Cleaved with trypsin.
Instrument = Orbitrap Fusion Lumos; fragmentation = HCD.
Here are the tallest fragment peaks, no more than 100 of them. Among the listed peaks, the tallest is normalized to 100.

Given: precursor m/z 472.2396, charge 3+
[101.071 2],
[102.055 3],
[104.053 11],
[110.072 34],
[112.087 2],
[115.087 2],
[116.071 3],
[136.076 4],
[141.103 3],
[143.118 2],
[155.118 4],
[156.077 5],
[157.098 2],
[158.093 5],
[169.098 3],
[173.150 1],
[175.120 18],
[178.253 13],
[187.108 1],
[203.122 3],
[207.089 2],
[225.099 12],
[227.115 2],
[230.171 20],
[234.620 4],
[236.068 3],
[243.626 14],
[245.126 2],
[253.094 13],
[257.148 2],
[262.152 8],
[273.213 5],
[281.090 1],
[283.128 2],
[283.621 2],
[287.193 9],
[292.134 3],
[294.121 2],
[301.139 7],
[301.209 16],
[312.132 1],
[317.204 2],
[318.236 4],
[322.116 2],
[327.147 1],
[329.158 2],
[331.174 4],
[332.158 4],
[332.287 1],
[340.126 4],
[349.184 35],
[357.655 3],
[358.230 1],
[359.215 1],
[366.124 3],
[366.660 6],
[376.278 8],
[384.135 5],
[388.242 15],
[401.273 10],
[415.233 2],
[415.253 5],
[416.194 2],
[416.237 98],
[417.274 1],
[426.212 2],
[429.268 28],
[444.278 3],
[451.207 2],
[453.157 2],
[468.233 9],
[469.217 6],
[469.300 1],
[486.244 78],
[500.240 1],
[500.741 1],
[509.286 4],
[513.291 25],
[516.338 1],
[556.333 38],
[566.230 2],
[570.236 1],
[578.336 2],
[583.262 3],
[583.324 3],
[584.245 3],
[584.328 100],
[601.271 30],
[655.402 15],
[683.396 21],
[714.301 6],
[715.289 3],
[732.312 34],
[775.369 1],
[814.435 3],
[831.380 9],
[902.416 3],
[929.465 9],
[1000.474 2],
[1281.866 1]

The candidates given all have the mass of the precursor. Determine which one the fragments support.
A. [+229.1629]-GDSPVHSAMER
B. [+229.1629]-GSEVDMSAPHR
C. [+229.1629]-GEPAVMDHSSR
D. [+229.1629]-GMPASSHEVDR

Answer: C
b and y ion matches: 2 for A, 2 for B, 20 for C and 2 for D.

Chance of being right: 0.99
Fragment matches:
* 175.120 = y1
* 262.152 = y2
* 349.184 = y3
* 486.244 = y4
* 243.626 = y4++
* 601.271 = y5
* 301.139 = y5++
* 732.312 = y6
* 366.660 = y6++
* 831.380 = y7
* 416.194 = y7++
* 902.416 = y8
* 500.240 = y9++
* 287.193 = b1
* 416.237 = b2
* 513.291 = b3
* 584.328 = b4
* 683.396 = b5
* 814.435 = b6
* 929.465 = b7
* 158.093 = y1-NH3
* 245.126 = y2-NH3
* 331.174 = y3-H2O
* 332.158 = y3-NH3
* 468.233 = y4-H2O
* 469.217 = y4-NH3
* 234.620 = y4-H2O++
* 583.262 = y5-H2O
* 584.245 = y5-NH3
* 292.134 = y5-H2O++
* 714.301 = y6-H2O
* 715.289 = y6-NH3
* 357.655 = y6-H2O++
* 388.242 = a2
* 556.333 = a4
* 655.402 = a5
* 141.103 = internal PA-CO
* 169.098 = internal PA
* 207.089 = internal HS-H2O
* 225.099 = internal HS
* 253.094 = internal DH
* 294.121 = internal HSS-H2O
* 312.132 = internal HSS
* 322.116 = internal DHS-H2O
* 340.126 = internal DHS
* 384.135 = internal MDH
* 102.055 = imm E
* 104.053 = imm M
* 110.072 = imm H
* 112.087 = imm R-NH3
* 230.171 = tag ion
* 500.741 = y9++ isotope